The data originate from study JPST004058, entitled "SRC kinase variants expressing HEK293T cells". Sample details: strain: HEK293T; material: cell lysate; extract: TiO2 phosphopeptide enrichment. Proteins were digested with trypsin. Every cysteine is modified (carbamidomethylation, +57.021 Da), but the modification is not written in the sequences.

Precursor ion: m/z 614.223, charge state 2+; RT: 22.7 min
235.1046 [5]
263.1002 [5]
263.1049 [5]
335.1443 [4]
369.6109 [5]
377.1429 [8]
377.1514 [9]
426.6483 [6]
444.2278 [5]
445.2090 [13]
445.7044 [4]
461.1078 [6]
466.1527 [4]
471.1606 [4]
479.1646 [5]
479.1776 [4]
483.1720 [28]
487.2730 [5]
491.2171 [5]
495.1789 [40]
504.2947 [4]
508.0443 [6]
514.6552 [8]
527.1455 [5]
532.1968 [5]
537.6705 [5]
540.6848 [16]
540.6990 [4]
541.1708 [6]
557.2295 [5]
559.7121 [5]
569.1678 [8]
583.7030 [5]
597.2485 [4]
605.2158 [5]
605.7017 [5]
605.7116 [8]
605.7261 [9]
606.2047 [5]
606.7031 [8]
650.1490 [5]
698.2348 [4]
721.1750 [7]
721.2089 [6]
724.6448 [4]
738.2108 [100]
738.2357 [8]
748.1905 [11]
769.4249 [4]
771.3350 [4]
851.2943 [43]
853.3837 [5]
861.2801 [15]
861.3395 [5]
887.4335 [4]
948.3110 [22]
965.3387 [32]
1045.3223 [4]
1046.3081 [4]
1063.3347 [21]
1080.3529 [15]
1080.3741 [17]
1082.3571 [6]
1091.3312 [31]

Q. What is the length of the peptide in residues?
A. Its length is 8 residues.

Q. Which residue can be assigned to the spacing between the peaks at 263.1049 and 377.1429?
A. Gap: 114.0380 | Match: asparagine (N) | Residue mass: 114.0429

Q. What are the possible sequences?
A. FDNLY[Phospho]CCR - 0.99

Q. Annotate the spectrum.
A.
mz,ion
235.1046,a2
263.1049,b2
335.1443,y2
369.6109,y4(2+)
377.1429,b3
471.1606,internal NLY[Phospho]
483.1720,y6(2+)
495.1789,y3
540.6848,y7(2+)
605.2158,p-H2O(2+)
605.7017,p-NH3(2+)
605.7116,p-H2O(2+) M+1
606.2047,p-NH3(2+) M+1
721.1750,y4-NH3
738.2108,y4
851.2943,y5
948.3110,y6-NH3
965.3387,y6
1063.3347,y7-NH3
1080.3741,y7

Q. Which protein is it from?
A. S-adenosylhomocysteine hydrolase-like protein 1 (AHCYL1, O43865), residues 287 to 294 (not unique: other genes encoding it, 1).

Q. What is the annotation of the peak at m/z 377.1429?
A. m/z 377.1429 corresponds to b3, i.e. the first 3 residues (FDN), charge 1+.